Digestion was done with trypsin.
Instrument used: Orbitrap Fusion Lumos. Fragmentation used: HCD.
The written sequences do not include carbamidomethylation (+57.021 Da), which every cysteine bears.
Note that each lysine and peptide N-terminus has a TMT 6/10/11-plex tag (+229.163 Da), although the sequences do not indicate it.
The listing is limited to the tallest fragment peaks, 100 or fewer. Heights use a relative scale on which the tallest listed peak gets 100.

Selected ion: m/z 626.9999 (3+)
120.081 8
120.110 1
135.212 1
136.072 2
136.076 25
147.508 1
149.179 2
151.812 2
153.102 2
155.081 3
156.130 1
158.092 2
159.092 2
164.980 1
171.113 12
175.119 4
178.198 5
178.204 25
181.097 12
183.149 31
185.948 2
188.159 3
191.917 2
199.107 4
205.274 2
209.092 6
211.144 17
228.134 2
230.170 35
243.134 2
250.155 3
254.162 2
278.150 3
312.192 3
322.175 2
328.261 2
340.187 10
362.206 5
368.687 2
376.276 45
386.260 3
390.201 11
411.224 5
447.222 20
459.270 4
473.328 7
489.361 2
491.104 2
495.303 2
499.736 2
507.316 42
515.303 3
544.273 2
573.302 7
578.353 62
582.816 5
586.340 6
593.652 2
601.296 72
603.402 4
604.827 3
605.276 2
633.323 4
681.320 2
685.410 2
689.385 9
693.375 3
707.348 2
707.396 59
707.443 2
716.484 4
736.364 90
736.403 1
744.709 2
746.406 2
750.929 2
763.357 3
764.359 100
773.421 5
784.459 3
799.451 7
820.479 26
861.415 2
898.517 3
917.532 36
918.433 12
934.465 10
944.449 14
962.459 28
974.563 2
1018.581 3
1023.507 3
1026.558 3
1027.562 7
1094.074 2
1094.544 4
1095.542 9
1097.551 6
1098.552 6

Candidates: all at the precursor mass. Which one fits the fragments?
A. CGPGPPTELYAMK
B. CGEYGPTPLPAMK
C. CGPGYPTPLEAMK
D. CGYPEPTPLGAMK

(C)
Number of matched b and y ions: 8 for A, 6 for B, 16 for C and 7 for D.

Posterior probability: 0.99
What each peak is:
136.076  Y immonium
155.081  int(GP)
171.113  int(PT-CO)
181.097  int(PT-H2O)
183.149  int(PL-CO)
199.107  int(PT)
211.144  int(PL)
230.170  whole tag
243.134  int(LE)
254.162  y2++
312.192  int(TPL)
322.175  int(PLE-H2O)
340.187  int(PLE)
362.206  a1+
376.276  y1+
390.201  b1+
411.224  int(PLEA)
447.222  b2+
459.270  y6++
507.316  y2+
544.273  b3+
573.302  a4+
578.353  y3+
601.296  b4+
689.385  y4-H2O+
707.396  y4+
736.364  a5+
764.359  b5+
820.479  y5+
861.415  b6+
917.532  y6+
934.465  a7+
944.449  b7-H2O+
962.459  b7+
1018.581  y7+
Another precursor seems to contribute: DLQVNVEHLVQK [z=3] - b3+ 586.340, y3+ 603.402, b4+ 685.410, y4+ 716.484, b5+ 799.451, b6+ 898.517, b7+ 1027.562